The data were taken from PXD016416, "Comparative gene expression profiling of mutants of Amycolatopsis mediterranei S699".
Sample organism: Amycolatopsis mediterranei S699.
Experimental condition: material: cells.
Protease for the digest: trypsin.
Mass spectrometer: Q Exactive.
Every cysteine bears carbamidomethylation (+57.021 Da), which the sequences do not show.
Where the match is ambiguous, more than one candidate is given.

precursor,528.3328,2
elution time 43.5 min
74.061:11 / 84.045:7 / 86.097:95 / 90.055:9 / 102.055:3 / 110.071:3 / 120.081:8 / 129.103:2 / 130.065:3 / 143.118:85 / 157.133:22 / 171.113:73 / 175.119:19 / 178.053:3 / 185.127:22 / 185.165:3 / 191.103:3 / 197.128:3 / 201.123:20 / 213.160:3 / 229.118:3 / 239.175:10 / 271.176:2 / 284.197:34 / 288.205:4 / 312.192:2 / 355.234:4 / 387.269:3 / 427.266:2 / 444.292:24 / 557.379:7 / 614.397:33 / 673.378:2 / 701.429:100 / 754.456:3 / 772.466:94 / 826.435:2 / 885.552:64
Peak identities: 175.119 [y1 +R], 288.205 [y2 +L], 387.269 [y3 +V], 444.292 [y4 +G], 557.379 [y5 +L], 614.397 [y6 +G], 701.429 [y7 +S], 772.466 [y8 +A], 885.552 [y9 +L], 171.113 [b2 +AV], 284.197 [b3 +L], 355.234 [b4 +A], 271.176 [y2-17], 427.266 [y4-17], 754.456 [y8-18], 143.118 [a2], 157.133 [internal LA-28], 185.127 [internal LA], 185.165 [internal VL-28], 213.160 [internal VL], 86.097 [imm. L/I]
Sequence: AVLASGLGVLR
Chance of being right: 99%
Backbone bonds with an ion: 9 of 10
Protein: Glutamate dehydrogenase (RAM_35035, A0A9R0UC81)
Organism: Amycolatopsis mediterranei